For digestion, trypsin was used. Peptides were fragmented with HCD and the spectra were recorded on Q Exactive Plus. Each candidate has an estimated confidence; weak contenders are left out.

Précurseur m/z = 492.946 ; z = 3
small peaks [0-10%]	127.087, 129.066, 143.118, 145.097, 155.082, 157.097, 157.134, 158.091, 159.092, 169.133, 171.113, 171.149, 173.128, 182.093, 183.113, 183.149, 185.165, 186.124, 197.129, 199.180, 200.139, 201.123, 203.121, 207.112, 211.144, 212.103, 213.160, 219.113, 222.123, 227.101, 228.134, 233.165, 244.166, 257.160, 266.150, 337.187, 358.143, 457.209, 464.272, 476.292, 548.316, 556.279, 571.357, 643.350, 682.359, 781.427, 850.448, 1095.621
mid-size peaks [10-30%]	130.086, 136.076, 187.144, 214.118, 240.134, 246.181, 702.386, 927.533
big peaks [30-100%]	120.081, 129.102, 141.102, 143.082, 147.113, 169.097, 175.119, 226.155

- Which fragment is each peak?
  y1-H2O (129.102), b2 (143.082), y1 (147.113), y1-NH3 (130.086), y6 (702.386), y8 (927.533), int AAP (240.134), y2 (246.181), b3 (214.118), y8^2 (464.272), y10^2 (548.316), int PKPEMV (682.359), int PEMV (457.209), int PAP (266.150), int APAP (337.187), int PEM (358.143), y3^2 (173.128), y4 (476.292), y10 (1095.621), int PEMVV (556.279), a3 (186.124)

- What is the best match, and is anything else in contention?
  AAAPAPAPKPEMVVK - 99%

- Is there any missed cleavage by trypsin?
  None.

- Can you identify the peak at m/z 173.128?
  The signal at m/z 173.128 is annotated y3^2: the last 3 residues (VVK), charge 2+.